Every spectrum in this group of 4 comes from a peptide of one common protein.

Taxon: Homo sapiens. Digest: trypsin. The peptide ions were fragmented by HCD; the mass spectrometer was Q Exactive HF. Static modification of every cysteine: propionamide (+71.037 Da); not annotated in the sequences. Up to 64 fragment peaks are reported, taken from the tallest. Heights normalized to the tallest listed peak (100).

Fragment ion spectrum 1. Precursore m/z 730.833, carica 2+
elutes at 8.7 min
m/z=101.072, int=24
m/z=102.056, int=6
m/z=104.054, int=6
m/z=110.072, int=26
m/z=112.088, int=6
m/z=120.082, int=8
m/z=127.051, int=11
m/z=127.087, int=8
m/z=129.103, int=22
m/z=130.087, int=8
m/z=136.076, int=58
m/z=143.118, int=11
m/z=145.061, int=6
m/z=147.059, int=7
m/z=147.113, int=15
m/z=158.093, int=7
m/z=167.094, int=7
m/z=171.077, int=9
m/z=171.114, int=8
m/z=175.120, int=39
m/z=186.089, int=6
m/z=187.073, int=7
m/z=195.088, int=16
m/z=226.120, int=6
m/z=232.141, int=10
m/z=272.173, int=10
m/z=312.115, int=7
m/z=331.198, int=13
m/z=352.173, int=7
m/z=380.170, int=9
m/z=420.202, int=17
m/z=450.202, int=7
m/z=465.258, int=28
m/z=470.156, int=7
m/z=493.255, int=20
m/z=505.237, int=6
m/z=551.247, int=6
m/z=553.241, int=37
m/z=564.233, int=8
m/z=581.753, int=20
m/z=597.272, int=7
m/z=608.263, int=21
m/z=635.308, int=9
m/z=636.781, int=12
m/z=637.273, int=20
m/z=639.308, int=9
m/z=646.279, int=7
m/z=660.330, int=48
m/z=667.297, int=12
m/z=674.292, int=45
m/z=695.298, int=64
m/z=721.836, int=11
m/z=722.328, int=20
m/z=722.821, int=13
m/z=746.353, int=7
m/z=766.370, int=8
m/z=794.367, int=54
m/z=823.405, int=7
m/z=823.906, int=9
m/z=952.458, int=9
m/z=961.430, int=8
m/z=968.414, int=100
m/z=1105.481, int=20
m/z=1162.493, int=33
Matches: {"IGQGHCVSGMGMGR": 0.99}
Labelled peaks:
m/z=101.072, int=24, assignment=imm Q
m/z=102.056, int=6, assignment=n/a
m/z=104.054, int=6, assignment=imm M
m/z=110.072, int=26, assignment=imm H
m/z=112.088, int=6, assignment=imm R-17
m/z=120.082, int=8, assignment=n/a
m/z=127.051, int=11, assignment=internal-SG-18
m/z=127.087, int=8, assignment=n/a
m/z=129.103, int=22, assignment=n/a
m/z=130.087, int=8, assignment=n/a
m/z=136.076, int=58, assignment=n/a
m/z=143.118, int=11, assignment=a2
m/z=145.061, int=6, assignment=internal-SG
m/z=147.059, int=7, assignment=n/a
m/z=147.113, int=15, assignment=n/a
m/z=158.093, int=7, assignment=y1-17
m/z=167.094, int=7, assignment=internal-GH-28
m/z=171.077, int=9, assignment=n/a
m/z=171.114, int=8, assignment=b2
m/z=175.120, int=39, assignment=y1
m/z=186.089, int=6, assignment=internal-GQ
m/z=187.073, int=7, assignment=n/a
m/z=195.088, int=16, assignment=internal-GH
m/z=226.120, int=6, assignment=n/a
m/z=232.141, int=10, assignment=y2
m/z=272.173, int=10, assignment=n/a
m/z=312.115, int=7, assignment=internal-HC
m/z=331.198, int=13, assignment=n/a
m/z=352.173, int=7, assignment=n/a
m/z=380.170, int=9, assignment=internal-GQGH
m/z=420.202, int=17, assignment=y4
m/z=450.202, int=7, assignment=n/a
m/z=465.258, int=28, assignment=a5
m/z=470.156, int=7, assignment=n/a
m/z=493.255, int=20, assignment=b5
m/z=505.237, int=6, assignment=n/a
m/z=551.247, int=6, assignment=y5
m/z=553.241, int=37, assignment=y10^2
m/z=564.233, int=8, assignment=n/a
m/z=581.753, int=20, assignment=y11^2
m/z=597.272, int=7, assignment=n/a
m/z=608.263, int=21, assignment=y6
m/z=635.308, int=9, assignment=n/a
m/z=636.781, int=12, assignment=y12-18^2
m/z=637.273, int=20, assignment=y12-17^2
m/z=639.308, int=9, assignment=a6
m/z=646.279, int=7, assignment=n/a
m/z=660.330, int=48, assignment=n/a
m/z=667.297, int=12, assignment=b6
m/z=674.292, int=45, assignment=y13^2
m/z=695.298, int=64, assignment=y7
m/z=721.836, int=11, assignment=prec-18^2
m/z=722.328, int=20, assignment=n/a
m/z=722.821, int=13, assignment=n/a
m/z=746.353, int=7, assignment=n/a
m/z=766.370, int=8, assignment=b7
m/z=794.367, int=54, assignment=y8
m/z=823.405, int=7, assignment=n/a
m/z=823.906, int=9, assignment=n/a
m/z=952.458, int=9, assignment=n/a
m/z=961.430, int=8, assignment=n/a
m/z=968.414, int=100, assignment=y9
m/z=1105.481, int=20, assignment=y10
m/z=1162.493, int=33, assignment=y11

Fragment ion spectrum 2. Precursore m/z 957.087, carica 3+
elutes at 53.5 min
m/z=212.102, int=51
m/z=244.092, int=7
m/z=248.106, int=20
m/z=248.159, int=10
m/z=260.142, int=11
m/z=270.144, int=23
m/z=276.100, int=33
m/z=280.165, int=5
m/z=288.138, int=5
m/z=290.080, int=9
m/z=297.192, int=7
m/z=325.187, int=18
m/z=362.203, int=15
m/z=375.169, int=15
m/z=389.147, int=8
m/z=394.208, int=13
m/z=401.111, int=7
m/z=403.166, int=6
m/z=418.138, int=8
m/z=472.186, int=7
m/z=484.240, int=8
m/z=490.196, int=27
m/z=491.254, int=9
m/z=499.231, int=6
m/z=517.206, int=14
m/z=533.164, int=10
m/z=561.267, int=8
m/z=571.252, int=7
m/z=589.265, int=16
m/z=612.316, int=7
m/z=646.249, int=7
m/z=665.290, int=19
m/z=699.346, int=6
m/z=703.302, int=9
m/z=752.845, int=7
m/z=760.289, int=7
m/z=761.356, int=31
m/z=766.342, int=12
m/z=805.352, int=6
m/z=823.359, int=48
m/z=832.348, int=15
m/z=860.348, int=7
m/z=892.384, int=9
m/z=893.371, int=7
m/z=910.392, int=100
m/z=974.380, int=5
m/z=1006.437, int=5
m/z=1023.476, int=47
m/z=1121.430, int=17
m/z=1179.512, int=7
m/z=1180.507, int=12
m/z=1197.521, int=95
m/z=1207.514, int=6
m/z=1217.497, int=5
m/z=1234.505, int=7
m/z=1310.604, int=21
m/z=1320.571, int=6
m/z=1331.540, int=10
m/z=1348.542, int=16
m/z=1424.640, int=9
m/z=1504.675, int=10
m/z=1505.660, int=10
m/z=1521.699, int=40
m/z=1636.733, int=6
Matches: {"TCVDVNECDLNPNICLSGTCENTK": 0.99}
Labelled peaks:
m/z=212.102, int=51, assignment=internal-NP
m/z=244.092, int=7, assignment=internal-NE
m/z=248.106, int=20, assignment=a2
m/z=248.159, int=10, assignment=y2
m/z=260.142, int=11, assignment=internal-IC-28
m/z=270.144, int=23, assignment=n/a
m/z=276.100, int=33, assignment=b2
m/z=280.165, int=5, assignment=n/a
m/z=288.138, int=5, assignment=internal-IC
m/z=290.080, int=9, assignment=internal-CD
m/z=297.192, int=7, assignment=n/a
m/z=325.187, int=18, assignment=internal-LNP
m/z=362.203, int=15, assignment=y3
m/z=375.169, int=15, assignment=b3
m/z=389.147, int=8, assignment=internal-CVD
m/z=394.208, int=13, assignment=n/a
m/z=401.111, int=7, assignment=n/a
m/z=403.166, int=6, assignment=internal-CDL
m/z=418.138, int=8, assignment=internal-NEC
m/z=472.186, int=7, assignment=b4-18
m/z=484.240, int=8, assignment=n/a
m/z=490.196, int=27, assignment=b4
m/z=491.254, int=9, assignment=n/a
m/z=499.231, int=6, assignment=internal-PNIC
m/z=517.206, int=14, assignment=internal-VNEC
m/z=533.164, int=10, assignment=internal-NECD
m/z=561.267, int=8, assignment=a5
m/z=571.252, int=7, assignment=b5-18
m/z=589.265, int=16, assignment=b5
m/z=612.316, int=7, assignment=internal-PNICL
m/z=646.249, int=7, assignment=n/a
m/z=665.290, int=19, assignment=y5
m/z=699.346, int=6, assignment=internal-PNICLS
m/z=703.302, int=9, assignment=b6
m/z=752.845, int=7, assignment=y13-17^2
m/z=760.289, int=7, assignment=n/a
m/z=761.356, int=31, assignment=y13^2
m/z=766.342, int=12, assignment=y6
m/z=805.352, int=6, assignment=y7-18
m/z=823.359, int=48, assignment=y7
m/z=832.348, int=15, assignment=b7
m/z=860.348, int=7, assignment=n/a
m/z=892.384, int=9, assignment=y8-18
m/z=893.371, int=7, assignment=y8-17
m/z=910.392, int=100, assignment=y8
m/z=974.380, int=5, assignment=n/a
m/z=1006.437, int=5, assignment=n/a
m/z=1023.476, int=47, assignment=y9
m/z=1121.430, int=17, assignment=b9
m/z=1179.512, int=7, assignment=y10-18
m/z=1180.507, int=12, assignment=n/a
m/z=1197.521, int=95, assignment=y10
m/z=1207.514, int=6, assignment=n/a
m/z=1217.497, int=5, assignment=n/a
m/z=1234.505, int=7, assignment=b10
m/z=1310.604, int=21, assignment=y11
m/z=1320.571, int=6, assignment=n/a
m/z=1331.540, int=10, assignment=n/a
m/z=1348.542, int=16, assignment=b11
m/z=1424.640, int=9, assignment=y12
m/z=1504.675, int=10, assignment=y13-17
m/z=1505.660, int=10, assignment=n/a
m/z=1521.699, int=40, assignment=y13
m/z=1636.733, int=6, assignment=n/a

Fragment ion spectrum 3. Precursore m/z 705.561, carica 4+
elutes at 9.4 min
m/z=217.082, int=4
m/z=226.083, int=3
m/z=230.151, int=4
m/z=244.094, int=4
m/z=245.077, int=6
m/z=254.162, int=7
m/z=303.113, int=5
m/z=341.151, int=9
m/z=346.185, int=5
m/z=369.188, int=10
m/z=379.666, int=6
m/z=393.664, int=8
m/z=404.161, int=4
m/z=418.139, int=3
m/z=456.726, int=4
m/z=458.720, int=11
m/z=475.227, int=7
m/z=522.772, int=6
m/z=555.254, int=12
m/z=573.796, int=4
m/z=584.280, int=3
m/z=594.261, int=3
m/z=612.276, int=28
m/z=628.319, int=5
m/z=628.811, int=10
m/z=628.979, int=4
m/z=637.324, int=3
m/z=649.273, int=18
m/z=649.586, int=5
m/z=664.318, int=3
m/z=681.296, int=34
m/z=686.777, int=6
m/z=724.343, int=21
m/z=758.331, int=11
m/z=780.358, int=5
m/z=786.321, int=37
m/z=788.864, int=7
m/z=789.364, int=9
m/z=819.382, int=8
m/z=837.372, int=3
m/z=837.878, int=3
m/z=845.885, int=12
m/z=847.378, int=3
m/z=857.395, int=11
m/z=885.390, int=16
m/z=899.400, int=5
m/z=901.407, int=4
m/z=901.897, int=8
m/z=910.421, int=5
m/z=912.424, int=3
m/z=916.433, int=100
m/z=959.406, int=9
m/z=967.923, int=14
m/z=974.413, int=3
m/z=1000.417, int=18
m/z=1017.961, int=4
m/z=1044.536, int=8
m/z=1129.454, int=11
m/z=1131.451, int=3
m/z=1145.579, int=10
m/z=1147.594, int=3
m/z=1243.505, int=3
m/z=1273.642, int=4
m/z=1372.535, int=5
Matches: {"RPDGEGCVDENECQTKPGICENGR": 0.99}
Labelled peaks:
m/z=217.082, int=4, assignment=internal-DE-28
m/z=226.083, int=3, assignment=internal-EN-18
m/z=230.151, int=4, assignment=internal-TK
m/z=244.094, int=4, assignment=internal-EN
m/z=245.077, int=6, assignment=internal-DE
m/z=254.162, int=7, assignment=b2
m/z=303.113, int=5, assignment=internal-CQ
m/z=341.151, int=9, assignment=n/a
m/z=346.185, int=5, assignment=y3
m/z=369.188, int=10, assignment=b3
m/z=379.666, int=6, assignment=n/a
m/z=393.664, int=8, assignment=b7^2
m/z=404.161, int=4, assignment=internal-CQT
m/z=418.139, int=3, assignment=internal-NEC
m/z=456.726, int=4, assignment=n/a
m/z=458.720, int=11, assignment=y8^2
m/z=475.227, int=7, assignment=y4
m/z=522.772, int=6, assignment=y9^2
m/z=555.254, int=12, assignment=b5
m/z=573.796, int=4, assignment=n/a
m/z=584.280, int=3, assignment=a6
m/z=594.261, int=3, assignment=b6-18
m/z=612.276, int=28, assignment=b6
m/z=628.319, int=5, assignment=y11-18^2
m/z=628.811, int=10, assignment=y11-17^2
m/z=628.979, int=4, assignment=n/a
m/z=637.324, int=3, assignment=y11^2
m/z=649.273, int=18, assignment=y5
m/z=649.586, int=5, assignment=n/a
m/z=664.318, int=3, assignment=n/a
m/z=681.296, int=34, assignment=n/a
m/z=686.777, int=6, assignment=b12^2
m/z=724.343, int=21, assignment=y12^2
m/z=758.331, int=11, assignment=a7
m/z=780.358, int=5, assignment=y13-17^2
m/z=786.321, int=37, assignment=b7
m/z=788.864, int=7, assignment=y13^2
m/z=789.364, int=9, assignment=y13^2 M+1
m/z=819.382, int=8, assignment=y7
m/z=837.372, int=3, assignment=y14-17^2
m/z=837.878, int=3, assignment=y14-17^2 M+1
m/z=845.885, int=12, assignment=y14^2
m/z=847.378, int=3, assignment=n/a
m/z=857.395, int=11, assignment=a8
m/z=885.390, int=16, assignment=b8
m/z=899.400, int=5, assignment=y8-17
m/z=901.407, int=4, assignment=y15-18^2
m/z=901.897, int=8, assignment=y15-17^2
m/z=910.421, int=5, assignment=y15^2
m/z=912.424, int=3, assignment=n/a
m/z=916.433, int=100, assignment=y8
m/z=959.406, int=9, assignment=y16-17^2
m/z=967.923, int=14, assignment=y16^2
m/z=974.413, int=3, assignment=n/a
m/z=1000.417, int=18, assignment=b9
m/z=1017.961, int=4, assignment=n/a
m/z=1044.536, int=8, assignment=y9
m/z=1129.454, int=11, assignment=b10
m/z=1131.451, int=3, assignment=n/a
m/z=1145.579, int=10, assignment=y10
m/z=1147.594, int=3, assignment=n/a
m/z=1243.505, int=3, assignment=b11
m/z=1273.642, int=4, assignment=y11
m/z=1372.535, int=5, assignment=b12

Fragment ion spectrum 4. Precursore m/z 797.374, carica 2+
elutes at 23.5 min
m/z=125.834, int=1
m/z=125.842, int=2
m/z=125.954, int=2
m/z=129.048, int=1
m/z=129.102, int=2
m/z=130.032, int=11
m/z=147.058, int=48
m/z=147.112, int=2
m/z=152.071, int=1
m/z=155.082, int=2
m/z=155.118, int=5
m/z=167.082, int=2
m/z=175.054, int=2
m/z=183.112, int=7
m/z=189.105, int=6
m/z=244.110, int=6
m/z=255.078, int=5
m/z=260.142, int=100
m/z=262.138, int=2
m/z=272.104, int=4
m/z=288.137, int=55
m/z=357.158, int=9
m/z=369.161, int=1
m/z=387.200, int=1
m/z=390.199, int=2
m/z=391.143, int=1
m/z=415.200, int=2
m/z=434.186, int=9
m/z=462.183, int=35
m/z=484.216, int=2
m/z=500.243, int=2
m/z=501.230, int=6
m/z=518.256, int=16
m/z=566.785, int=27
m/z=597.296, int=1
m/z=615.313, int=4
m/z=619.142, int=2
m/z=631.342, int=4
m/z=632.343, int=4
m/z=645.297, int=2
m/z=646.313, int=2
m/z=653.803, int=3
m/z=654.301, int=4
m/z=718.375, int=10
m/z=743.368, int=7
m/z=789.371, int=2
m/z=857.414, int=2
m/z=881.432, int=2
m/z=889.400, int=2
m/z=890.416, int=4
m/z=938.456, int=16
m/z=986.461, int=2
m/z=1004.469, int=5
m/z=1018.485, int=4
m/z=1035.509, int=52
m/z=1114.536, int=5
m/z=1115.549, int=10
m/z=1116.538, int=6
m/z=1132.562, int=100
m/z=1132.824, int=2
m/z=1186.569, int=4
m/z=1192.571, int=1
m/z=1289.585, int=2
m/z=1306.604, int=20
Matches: {"CICPPGYSLQNEK": 0.99}
Labelled peaks:
m/z=125.834, int=1, assignment=n/a
m/z=125.842, int=2, assignment=n/a
m/z=125.954, int=2, assignment=n/a
m/z=129.048, int=1, assignment=n/a
m/z=129.102, int=2, assignment=y1-18
m/z=130.032, int=11, assignment=n/a
m/z=147.058, int=48, assignment=a1
m/z=147.112, int=2, assignment=y1
m/z=152.071, int=1, assignment=n/a
m/z=155.082, int=2, assignment=internal-PG
m/z=155.118, int=5, assignment=n/a
m/z=167.082, int=2, assignment=n/a
m/z=175.054, int=2, assignment=n/a
m/z=183.112, int=7, assignment=n/a
m/z=189.105, int=6, assignment=n/a
m/z=244.110, int=6, assignment=internal-CP-28
m/z=255.078, int=5, assignment=n/a
m/z=260.142, int=100, assignment=a2
m/z=262.138, int=2, assignment=n/a
m/z=272.104, int=4, assignment=internal-CP
m/z=288.137, int=55, assignment=b2
m/z=357.158, int=9, assignment=n/a
m/z=369.161, int=1, assignment=internal-CPP
m/z=387.200, int=1, assignment=n/a
m/z=390.199, int=2, assignment=y3
m/z=391.143, int=1, assignment=n/a
m/z=415.200, int=2, assignment=internal-PPGY
m/z=434.186, int=9, assignment=a3
m/z=462.183, int=35, assignment=b3
m/z=484.216, int=2, assignment=n/a
m/z=500.243, int=2, assignment=y4-18
m/z=501.230, int=6, assignment=y4-17
m/z=518.256, int=16, assignment=y4
m/z=566.785, int=27, assignment=y10^2
m/z=597.296, int=1, assignment=n/a
m/z=615.313, int=4, assignment=internal-PPGYSL
m/z=619.142, int=2, assignment=n/a
m/z=631.342, int=4, assignment=y5
m/z=632.343, int=4, assignment=n/a
m/z=645.297, int=2, assignment=y11-17^2
m/z=646.313, int=2, assignment=n/a
m/z=653.803, int=3, assignment=y11^2
m/z=654.301, int=4, assignment=y11^2 M+1
m/z=718.375, int=10, assignment=y6
m/z=743.368, int=7, assignment=n/a
m/z=789.371, int=2, assignment=n/a
m/z=857.414, int=2, assignment=n/a
m/z=881.432, int=2, assignment=y7
m/z=889.400, int=2, assignment=n/a
m/z=890.416, int=4, assignment=n/a
m/z=938.456, int=16, assignment=y8
m/z=986.461, int=2, assignment=n/a
m/z=1004.469, int=5, assignment=n/a
m/z=1018.485, int=4, assignment=y9-17
m/z=1035.509, int=52, assignment=y9
m/z=1114.536, int=5, assignment=n/a
m/z=1115.549, int=10, assignment=n/a
m/z=1116.538, int=6, assignment=n/a
m/z=1132.562, int=100, assignment=y10
m/z=1132.824, int=2, assignment=n/a
m/z=1186.569, int=4, assignment=n/a
m/z=1192.571, int=1, assignment=n/a
m/z=1289.585, int=2, assignment=y11-17
m/z=1306.604, int=20, assignment=y11

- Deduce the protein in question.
  Fibrillin-1 (FBN1, P35555).